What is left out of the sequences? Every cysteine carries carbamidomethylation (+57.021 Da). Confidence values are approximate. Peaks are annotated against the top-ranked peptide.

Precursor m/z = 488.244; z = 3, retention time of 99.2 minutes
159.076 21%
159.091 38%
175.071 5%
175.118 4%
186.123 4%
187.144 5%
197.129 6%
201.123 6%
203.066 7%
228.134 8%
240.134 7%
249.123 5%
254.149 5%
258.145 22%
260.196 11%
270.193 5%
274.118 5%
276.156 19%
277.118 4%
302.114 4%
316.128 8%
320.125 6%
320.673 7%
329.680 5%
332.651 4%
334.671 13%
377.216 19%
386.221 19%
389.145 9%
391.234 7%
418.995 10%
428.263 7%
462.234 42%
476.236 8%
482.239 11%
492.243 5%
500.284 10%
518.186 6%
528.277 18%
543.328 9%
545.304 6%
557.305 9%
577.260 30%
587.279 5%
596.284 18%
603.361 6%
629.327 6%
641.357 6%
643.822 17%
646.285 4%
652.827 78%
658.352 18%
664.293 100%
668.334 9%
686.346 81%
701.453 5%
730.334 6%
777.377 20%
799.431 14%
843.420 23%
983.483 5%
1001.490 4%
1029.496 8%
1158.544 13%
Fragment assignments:
- b2+, 159.076
- immonium W, 159.091
- internal SD-CO, 175.071
- internal LS, 201.123
- internal SD, 203.066
- b3-H2O+, 254.149
- y2-H2O+, 258.145
- internal LR, 270.193
- internal DW-CO, 274.118
- y2+, 276.156
- internal DW, 302.114
- internal WE, 316.128
- y5++, 332.651
- b6-H2O++, 334.671
- internal SDW, 389.145
- b4+, 428.263
- y3+, 462.234
- precursor-H2O+++, 482.239
- b9-H2O++, 492.243
- internal TLRE, 500.284
- internal SDWE, 518.186
- internal LREE, 528.277
- b5+, 557.305
- y4+, 577.260
- y9-H2O++, 587.279
- y9++, 596.284
- y10-H2O++, 643.822
- y5-H2O+, 646.285
- y10++, 652.827
- a6+, 658.352
- y5+, 664.293
- b6-H2O+, 668.334
- b6+, 686.346
- y6+, 777.377
- b7+, 799.431
- b9-H2O+, 983.483
- b9+, 1001.490
Proposed sequence: GTLREELSDWEK (confidence 99%)
Calculated monoisotopic mass: 1461.7100 Da
Bonds covered: 9 of 11
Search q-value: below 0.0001
From protein: Bacteriocin (aq_1760, O67639)
Species: Aquifex aeolicus
Measured neutral mass: 1461.710 Da
Stretches of unproven order: G1-T2, E11-K12

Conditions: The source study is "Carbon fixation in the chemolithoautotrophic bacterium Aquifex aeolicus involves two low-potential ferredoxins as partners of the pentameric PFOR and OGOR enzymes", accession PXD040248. Source species: Aquifex aeolicus. Sample details: strain: VF5; material: cells; medium: SME mineral medium with thiosulfate under H2/CO2; time: late exponential phase; extract: total protein extract (5% SDS), S-Trap digestion. Peptides were produced with trypsin as the protease. MS instrument: Q Exactive | fragmentation: HCD.